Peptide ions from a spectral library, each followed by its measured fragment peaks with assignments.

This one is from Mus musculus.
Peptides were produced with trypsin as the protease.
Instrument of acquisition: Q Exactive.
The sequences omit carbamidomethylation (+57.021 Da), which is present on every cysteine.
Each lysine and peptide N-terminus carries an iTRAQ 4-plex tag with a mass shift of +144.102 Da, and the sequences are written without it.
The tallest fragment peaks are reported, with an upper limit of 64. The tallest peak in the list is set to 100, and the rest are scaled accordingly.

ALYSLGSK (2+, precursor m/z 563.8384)
110.071 38
120.081 17
136.076 29 immonium Y
145.108 98 cleaved tag
145.114 17
158.093 21
175.119 61
188.151 28 a1
216.146 58 b1
216.182 9
226.118 10
228.182 19
230.198 9
232.140 89
244.178 12
246.156 8
258.193 11
281.124 8
288.203 9
291.215 100 y1
301.235 18 a2
319.172 27
329.231 52 b2
347.167 23
348.236 13
378.247 50 y2
392.263 24
401.275 9
402.247 11
435.269 76 y3
444.258 21
464.299 25 a3
472.787 24
489.279 12
491.330 13
492.294 27 b3
500.258 51
539.332 26
545.231 10
548.353 43 y4
561.317 27 b4-H2O
579.329 16 b4
588.350 9
616.341 13
624.337 10
635.385 89 y5
658.358 10
695.422 10
701.471 12
715.379 9
747.364 21
780.441 8 y6-H2O
782.453 11
798.449 63 y6
800.467 14
869.383 15
869.486 38
882.527 10
884.535 15
911.533 37 y7
964.563 10
981.593 11
982.464 22
982.570 91
Probability correct: 0.99

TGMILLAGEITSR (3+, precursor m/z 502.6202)
102.055 6 immonium E
110.071 8
120.081 13
136.076 7
140.032 6
145.109 24 cleaved tag
149.045 11
158.092 8 y1-NH3
159.092 11
175.119 27 y1
187.071 5 internal GE
197.128 5 internal IT-H2O
210.041 6
215.139 5 internal IT
228.052 5
242.162 9
245.125 5 y2-NH3
246.156 6 b1
258.108 6 internal AGE
258.193 5
262.151 8 y2
281.051 18
291.215 24
292.177 9
299.061 15
340.186 4
344.977 7
346.171 7 y3-NH3
358.221 4
359.028 5
363.198 21 y3
373.221 5
374.157 12
388.268 11
404.299 7
406.223 19 a3
415.036 11
434.219 61 b3
444.294 5
467.178 6
474.284 30
476.283 28 y4
493.252 6
517.309 9
519.309 18 a4
520.256 5
534.271 4
545.298 5
546.311 6
547.303 100 b4
573.352 7
585.335 5
605.325 14 y5
609.300 6
617.350 8
632.397 8
644.334 5 y6-H2O
660.387 73 b5
662.346 68 y6
705.328 9
733.384 60 y7
773.474 10 b6
802.380 5
846.467 19 y8
Probability correct: 0.99

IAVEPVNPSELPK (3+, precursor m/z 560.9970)
102.055 8 immonium E
110.071 20
120.081 32
133.043 9
136.076 31
145.108 33 cleaved tag
157.097 7
158.093 8
159.092 11
163.119 7
169.134 7
175.119 40
182.081 6
185.092 11
190.053 19
228.182 12
232.140 11
247.111 21
255.097 7
258.192 9 b1
291.215 93 y1
296.124 10 internal PSE-H2O
311.171 8 internal PVN
314.134 7 internal PSE
315.214 7
329.231 14 b2
345.224 27
351.691 9
362.252 11
388.197 8
388.234 7
388.267 100 y2
390.283 8
400.303 8 a3
404.298 8
405.258 39
428.298 35 b3
435.270 7
501.352 11 y3
516.329 6
526.311 7
528.270 10
544.321 11
557.342 81 b4
564.313 12
572.390 12
648.310 11
654.394 10 b5
659.419 6
675.329 7
683.309 6
686.422 7
701.373 16
702.375 27
717.330 7
717.428 11 y5
735.345 8
753.463 12 b6
801.446 7
814.479 26 y6
867.506 8 b7
930.488 11
976.511 27
977.539 35
Probability correct: 0.99

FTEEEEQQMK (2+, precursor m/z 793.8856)
101.071 7 immonium Q
102.055 4 immonium E
110.071 9
120.081 5 immonium F
129.066 4
133.043 4
136.075 7
145.108 57 cleaved tag
163.119 4
175.119 15
213.087 4 internal TE-H2O
228.182 14
231.098 8 internal TE
231.113 5
240.097 8 internal EQ-H2O
240.134 5
241.082 12 internal EE-H2O
246.157 4
258.108 4 internal EQ
259.092 10 internal EE
264.182 13 a1
290.171 4
291.215 100 y1
292.177 28 b1
301.199 6
351.129 4
365.231 4 a2
369.140 6
375.216 4 b2-H2O
388.134 5 internal EEE
390.257 6
392.265 8
393.225 10 b2
422.255 45 y2
450.248 4
454.278 13
478.242 5
494.273 8 a3
504.258 5 b3-H2O
505.347 4
522.268 22 b3
532.303 8 y3-H2O
533.287 25 y3-NH3
537.349 4
549.315 4
550.317 9 y3
565.311 4
623.316 6 a4
633.296 4 b4-H2O
651.310 17 b4
651.396 8
660.363 5 y4-H2O
661.346 18 y4-NH3
678.375 10 y4
679.369 5
780.353 16 b5
807.418 12 y5
909.393 15 b6
936.461 9 y6
1037.458 6 b7
1065.500 5 y7
1194.549 4 y8
1295.586 6 y9
1442.659 9
Probability correct: 0.99

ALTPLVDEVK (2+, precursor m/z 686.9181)
101.071 20
110.071 15
120.081 17
126.055 8
129.055 20
133.043 20
136.076 31
138.055 9
143.081 9
145.108 43 cleaved tag
158.092 16
175.119 100
180.063 8
183.149 11
188.151 20 a1
197.090 8
211.144 17
216.146 46 b1
219.101 8
228.182 9
243.095 23
243.133 11
269.124 10
271.140 59
274.187 25 y1-NH3
287.136 11
288.203 9
289.096 13
291.215 88 y1
300.116 20
301.235 12 a2
329.231 38 b2
355.161 8
384.223 19
386.252 19
390.283 33 y2
392.262 9
400.218 18
400.267 14
404.301 11
410.163 11
412.267 44 b3-H2O
425.239 9 internal PLVD
430.278 17 b3
446.215 22
501.315 15 y3-H2O
514.310 21
519.326 34 y3
554.281 13 internal PLVDE
583.331 25
597.236 13
601.343 43
614.305 20
634.352 30 y4
646.352 13
670.352 17
696.416 20
714.433 10
733.422 20 y5
785.466 15
943.558 67 y7
1044.608 10 y8
1165.608 8
1228.732 11
Probability correct: 0.99

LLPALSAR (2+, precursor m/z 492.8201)
101.071 4
102.055 3
110.071 100
120.081 24
127.087 8
130.065 5
133.043 4
136.076 22
145.108 42 cleaved tag
145.114 6
155.082 10
158.092 12 y1-NH3
159.092 12
163.119 6
169.097 10
175.086 6
175.119 52 y1
197.129 3
209.104 4
216.181 7
223.156 4
228.183 4
230.198 13 a1
232.141 6
244.177 16
258.193 22 b1
282.181 6 internal LPA
291.215 36
292.177 7
316.162 4 y3-NH3
318.146 4
345.226 7
347.184 14
355.697 23
369.694 4
371.277 4 b2
378.177 4
395.183 4
402.247 4
404.299 5
418.209 4
455.276 4
464.298 5
473.284 4
474.279 6
475.231 15
487.277 10
489.241 4
489.280 5
517.311 5 y5
554.340 5
556.300 5
572.357 6
573.328 11
597.335 5 y6-NH3
601.322 60
614.362 54 y6
669.374 7
710.385 5
719.422 4
727.446 22 y7
840.532 28
841.428 9
841.523 9
Probability correct: 0.95